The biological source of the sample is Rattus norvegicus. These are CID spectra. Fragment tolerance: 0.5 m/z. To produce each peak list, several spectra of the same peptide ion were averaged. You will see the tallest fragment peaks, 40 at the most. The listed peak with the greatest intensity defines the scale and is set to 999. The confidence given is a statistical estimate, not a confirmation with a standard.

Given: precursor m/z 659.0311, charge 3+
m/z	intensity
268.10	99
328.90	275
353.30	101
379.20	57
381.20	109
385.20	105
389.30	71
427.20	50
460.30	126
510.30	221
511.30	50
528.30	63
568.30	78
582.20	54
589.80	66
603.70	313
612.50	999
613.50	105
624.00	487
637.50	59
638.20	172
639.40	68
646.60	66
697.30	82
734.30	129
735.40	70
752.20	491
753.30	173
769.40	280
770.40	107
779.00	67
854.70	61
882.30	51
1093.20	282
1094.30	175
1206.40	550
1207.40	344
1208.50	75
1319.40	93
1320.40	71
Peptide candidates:
* FASLYGIPEDIIPVAIEK, probability 0.50
* FASIYGIPEDIIPVAIEK, probability 0.50
Annotation under the best match:
| m/z | ion |
|---|---|
| 328.90 | y6++ |
| 385.20 | y7++ |
| 389.30 | y3 |
| 460.30 | y4 |
| 582.20 | b5 |
| 603.70 | b11++ |
| 612.50 | y11++ |
| 638.20 | y6-H2O |
| 697.30 | y13++ |
| 734.30 | b7-H2O |
| 735.40 | b7-H2O isotope |
| 752.20 | b7 |
| 753.30 | b7 isotope |
| 769.40 | y7 |
| 770.40 | y7 isotope |
| 779.00 | y14++ |
| 882.30 | y8 |
| 1093.20 | b10 |
| 1094.30 | b10 isotope |
| 1206.40 | b11 |
| 1207.40 | b11 isotope |
| 1319.40 | b12 |
| 1320.40 | b12 isotope |